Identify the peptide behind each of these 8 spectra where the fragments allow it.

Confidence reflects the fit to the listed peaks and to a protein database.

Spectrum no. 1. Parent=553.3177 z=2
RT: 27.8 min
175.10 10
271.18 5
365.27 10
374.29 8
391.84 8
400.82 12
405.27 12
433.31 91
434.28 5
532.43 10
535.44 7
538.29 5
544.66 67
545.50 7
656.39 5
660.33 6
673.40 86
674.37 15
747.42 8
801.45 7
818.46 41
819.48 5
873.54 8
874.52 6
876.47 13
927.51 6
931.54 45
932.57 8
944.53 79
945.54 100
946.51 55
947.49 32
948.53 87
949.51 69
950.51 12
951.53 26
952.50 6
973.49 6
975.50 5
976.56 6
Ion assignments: no assignments
Possible identities: no confident match

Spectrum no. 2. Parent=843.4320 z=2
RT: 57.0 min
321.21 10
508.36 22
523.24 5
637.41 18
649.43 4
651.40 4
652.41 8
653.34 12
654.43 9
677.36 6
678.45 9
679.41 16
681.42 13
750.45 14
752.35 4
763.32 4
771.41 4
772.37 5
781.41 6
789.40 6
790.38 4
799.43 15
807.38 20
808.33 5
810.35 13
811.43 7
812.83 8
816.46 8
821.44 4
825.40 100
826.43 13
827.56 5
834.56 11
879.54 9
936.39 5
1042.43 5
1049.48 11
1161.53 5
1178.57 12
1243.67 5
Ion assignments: no assignments
Possible identities: no peptide assigned

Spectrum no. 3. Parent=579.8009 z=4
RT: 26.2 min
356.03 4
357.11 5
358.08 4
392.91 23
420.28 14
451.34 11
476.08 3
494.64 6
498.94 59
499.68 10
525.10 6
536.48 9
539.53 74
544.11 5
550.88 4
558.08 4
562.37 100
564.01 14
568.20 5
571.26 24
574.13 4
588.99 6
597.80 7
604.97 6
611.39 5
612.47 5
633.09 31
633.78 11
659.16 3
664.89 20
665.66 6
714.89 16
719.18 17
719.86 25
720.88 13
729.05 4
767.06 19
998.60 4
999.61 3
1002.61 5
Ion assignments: no assignments
Possible identities: unidentified

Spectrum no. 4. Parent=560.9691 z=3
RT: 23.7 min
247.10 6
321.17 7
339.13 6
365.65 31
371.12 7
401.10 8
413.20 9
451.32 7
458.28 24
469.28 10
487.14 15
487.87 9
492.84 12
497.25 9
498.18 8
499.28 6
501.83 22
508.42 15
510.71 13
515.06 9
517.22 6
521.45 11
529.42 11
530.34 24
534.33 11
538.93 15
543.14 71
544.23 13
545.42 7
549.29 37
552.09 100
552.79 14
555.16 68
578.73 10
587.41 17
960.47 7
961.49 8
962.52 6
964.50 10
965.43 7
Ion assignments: 451.32 is y1; 508.42 is y2; 469.28 is y8^2; 529.42 is b2; 401.10 is b6^2; 458.28 is b8^2; 501.83 is b9^2; 530.34 is b10^2; 587.41 is b11^2; 492.84 is b9-18^2; 521.45 is b10-18^2; 578.73 is b11-17^2 or b11-18^2; 555.16 is parent-18^3
Possible identities:
  (+304.21)-SHGTGGGGSGNGK(+304.21)	good

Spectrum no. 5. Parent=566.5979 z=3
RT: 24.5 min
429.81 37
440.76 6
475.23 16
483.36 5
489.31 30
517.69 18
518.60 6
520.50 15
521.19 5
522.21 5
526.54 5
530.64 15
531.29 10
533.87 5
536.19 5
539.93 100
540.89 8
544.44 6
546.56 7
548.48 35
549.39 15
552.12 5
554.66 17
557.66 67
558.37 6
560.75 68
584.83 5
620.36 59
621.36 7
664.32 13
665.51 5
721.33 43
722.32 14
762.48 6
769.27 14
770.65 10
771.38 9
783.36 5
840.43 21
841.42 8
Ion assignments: 664.32 is y7; 721.33 is y8; 429.81 is y9^2; 539.93 is y11^2; 620.36 is b3; 783.36 is b4; 840.43 is b5; 489.31 is b6^2; 517.69 is b7^2; 762.48 is b13^2; 560.75 is parent-18^3; 621.36 is b3 M+1; 665.51 is y7 M+1; 722.32 is y8 M+1
Possible identities:
  (+304.21)-EADYGHGGSGSSNR	good

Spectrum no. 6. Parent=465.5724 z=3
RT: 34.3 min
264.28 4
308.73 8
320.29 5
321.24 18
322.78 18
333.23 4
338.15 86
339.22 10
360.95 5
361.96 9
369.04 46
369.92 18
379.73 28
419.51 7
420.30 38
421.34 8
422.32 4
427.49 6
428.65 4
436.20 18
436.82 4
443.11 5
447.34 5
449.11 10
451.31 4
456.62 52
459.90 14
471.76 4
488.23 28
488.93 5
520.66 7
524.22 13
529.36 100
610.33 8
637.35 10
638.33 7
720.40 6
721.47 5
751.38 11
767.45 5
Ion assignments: 338.15 is y2; 524.22 is y4; 637.35 is y5; 751.38 is y6; 488.23 is y8^2; 420.30 is b1; 322.78 is b3^2; 379.73 is b4^2; 471.76 is b6^2; 529.36 is b7^2; 321.24 is y2-17; 436.20 is b5^2 or y3-17; 459.90 is parent-18^3; 421.34 is b1 M+1
Possible identities:
  (+304.21)-DSHNLADYR	good

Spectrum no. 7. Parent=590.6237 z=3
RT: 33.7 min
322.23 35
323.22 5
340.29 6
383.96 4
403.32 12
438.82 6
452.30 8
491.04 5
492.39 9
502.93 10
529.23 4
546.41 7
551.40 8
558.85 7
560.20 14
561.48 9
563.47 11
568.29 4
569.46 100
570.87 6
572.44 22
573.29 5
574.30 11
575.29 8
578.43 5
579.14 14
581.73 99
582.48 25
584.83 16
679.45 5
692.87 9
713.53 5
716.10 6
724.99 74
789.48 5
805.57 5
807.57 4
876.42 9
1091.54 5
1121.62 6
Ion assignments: 322.23 is y2; 574.30 is y4; 876.42 is y7; 502.93 is y9^2; 1091.54 is y10; 546.41 is y10^2; 452.30 is b1; 551.40 is b2; 679.45 is b3; 724.99 is b11^2; 584.83 is parent-18^3
Possible identities:
  (+304.21)-M(+15.99)VQSGASSQHDFR	good

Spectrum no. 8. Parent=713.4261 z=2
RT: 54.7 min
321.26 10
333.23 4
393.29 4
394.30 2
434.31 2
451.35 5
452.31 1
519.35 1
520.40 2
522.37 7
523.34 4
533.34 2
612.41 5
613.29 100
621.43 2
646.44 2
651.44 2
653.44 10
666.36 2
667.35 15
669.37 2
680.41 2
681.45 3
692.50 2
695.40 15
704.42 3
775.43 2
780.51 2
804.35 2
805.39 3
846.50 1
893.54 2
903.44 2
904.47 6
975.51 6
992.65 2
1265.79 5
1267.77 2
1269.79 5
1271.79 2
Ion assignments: 451.35 is y1; 651.44 is y3; 780.51 is y4; 893.54 is y5; 992.65 is y6; 533.34 is b2; 646.44 is b3; 775.43 is b4; 846.50 is b5; 704.42 is parent-18^2; 452.31 is y1 M+1
Possible identities:
  (+304.21)-EVIEAEK(+304.21)	good

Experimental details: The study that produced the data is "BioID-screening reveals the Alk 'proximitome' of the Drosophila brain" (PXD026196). The sample was sourced from Drosophila melanogaster. Sample details: material: larval brain; extract: streptavidin pull-down of biotinylated proteins. Digestion protease: trypsin. Mass spectrometer Orbitrap Fusion Lumos, fragmentation CID. Low-resolution MS/MS; allow 0.5 m/z on fragment masses.